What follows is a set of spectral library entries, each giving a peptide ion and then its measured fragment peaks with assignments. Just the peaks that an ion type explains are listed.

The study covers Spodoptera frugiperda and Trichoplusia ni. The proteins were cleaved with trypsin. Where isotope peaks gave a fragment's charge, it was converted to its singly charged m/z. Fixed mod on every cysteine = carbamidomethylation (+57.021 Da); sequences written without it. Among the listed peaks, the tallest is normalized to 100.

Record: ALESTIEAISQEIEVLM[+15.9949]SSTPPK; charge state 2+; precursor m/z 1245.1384
157.133 12 a2
185.128 21 b2
243.134 14 int(LE)
244.165 19 y2
314.171 25 b3
323.207 7 y3-H2O
341.218 100 y3
442.265 7 y4
484.240 30 b5-H2O
502.251 13 b5
597.327 13 b6-H2O
616.333 15 y6
726.370 7 b7-H2O
744.379 8 b7
763.364 11 y7
797.408 19 b8-H2O
812.449 12 y8-CH4SO
815.411 13 b8
876.446 14 y8
975.516 9 y9
1040.564 8 y10-CH4SO
1104.560 13 y10
1153.643 7 y11-CH4SO
1346.692 8 y12
1497.773 28 y14-CH4SO
1561.785 13 y14
1681.890 7 y16-CH4SO
Estimated confidence: near certain, 99%

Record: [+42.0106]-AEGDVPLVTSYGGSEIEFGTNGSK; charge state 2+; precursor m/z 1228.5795
114.055 15 b1
129.103 5 y1-H2O
136.075 4 imm. Y
147.113 5 y1
183.149 21 int(PL-CO)
211.144 43 int(PL)
234.145 4 y2
243.098 28 b2
284.087 31 int(EGD-H2O)
291.166 9 y3
300.118 11 b3
302.098 100 int(EGD)
310.212 24 int(VPL)
397.136 4 b4-H2O
401.169 5 int(EGDV)
405.209 11 y4
411.260 16 int(PLVT)
415.146 83 b4
486.220 9 a5
496.205 4 b5-H2O
506.257 8 y5
514.214 36 b5
563.279 29 y6
693.320 5 y7-NH3
710.347 34 y7
839.390 22 y8
952.475 12 y9
1081.515 5 y10
1168.556 6 y11
1225.570 8 y12
1282.589 28 y13
1445.652 15 y14
1532.683 8 y15
1633.729 11 y16
1732.801 6 y17
1942.938 18 y19
Estimated confidence: near certain, 99%

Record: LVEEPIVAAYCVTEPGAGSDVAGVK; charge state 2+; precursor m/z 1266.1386
147.113 6 y1
183.149 20 int(PI-CO)
185.165 19 a2
211.144 24 int(PI)
213.160 20 b2
259.093 11 int(EE)
303.203 7 y3
310.213 25 int(PIV)
342.202 11 b3
356.145 10 int(EEP)
358.161 6 int(VEE)
374.240 11 y4
381.250 15 int(PIVA)
452.288 12 int(PIVAA)
471.244 10 b4
473.309 14 y5
485.198 12 int(PGAGSD)
568.298 9 b5
681.382 8 b6
732.391 13 y8
957.500 100 y11
1068.529 7 y12-H2O
1086.547 10 y12
1187.589 22 y13
1286.660 8 y14
1446.691 13 y15
1609.759 10 y16
1680.785 11 y17
1751.825 14 y18
Estimated confidence: near certain, 99%